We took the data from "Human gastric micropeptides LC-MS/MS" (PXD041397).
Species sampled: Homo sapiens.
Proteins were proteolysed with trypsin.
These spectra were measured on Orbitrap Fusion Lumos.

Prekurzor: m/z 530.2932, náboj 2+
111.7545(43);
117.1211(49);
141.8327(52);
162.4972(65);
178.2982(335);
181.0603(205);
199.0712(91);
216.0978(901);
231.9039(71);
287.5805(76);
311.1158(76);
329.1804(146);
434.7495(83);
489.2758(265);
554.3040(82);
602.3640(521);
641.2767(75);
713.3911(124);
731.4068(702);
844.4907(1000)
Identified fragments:
  489.2758 y4
  731.4068 y6
  844.4907 y7
  216.0978 b2
  329.1804 b3
  713.3911 y6-H2O
  199.0712 b2-NH3
Proposed peptide: QSLIEDARK
Confidence: fair
Close rivals: SQLIEDARK [speculative]
Measured neutral mass: 1058.572 Da